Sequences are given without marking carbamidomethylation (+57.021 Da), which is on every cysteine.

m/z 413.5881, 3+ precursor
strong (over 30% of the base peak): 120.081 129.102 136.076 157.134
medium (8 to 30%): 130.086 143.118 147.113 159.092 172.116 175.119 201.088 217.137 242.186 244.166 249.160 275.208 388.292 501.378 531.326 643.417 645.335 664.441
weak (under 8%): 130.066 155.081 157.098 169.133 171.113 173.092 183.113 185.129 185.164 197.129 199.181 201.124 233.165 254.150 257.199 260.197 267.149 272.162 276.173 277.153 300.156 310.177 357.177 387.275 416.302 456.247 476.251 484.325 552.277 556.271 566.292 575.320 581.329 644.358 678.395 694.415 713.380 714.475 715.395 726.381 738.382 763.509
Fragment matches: [(129.102, "y1-H2O"), (136.076, "imm. Y"), (120.081, "imm. F"), (147.113, "y1"), (130.086, "y1-NH3"), (388.292, "y3"), (275.208, "y2"), (501.378, "y4"), (664.441, "y5"), (575.320, "b5"), (300.156, "int. AEV"), (476.251, "b4"), (276.173, "b2"), (763.509, "y6"), (738.382, "b6"), (257.199, "y2-H2O")]
Rank 1: FKAEVYILKK, confident, 99%
Molecular formula: C61H99N13O14 | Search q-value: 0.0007

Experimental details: Digest: trypsin. Acquisition details: instrument Q Exactive HF, fragmentation HCD.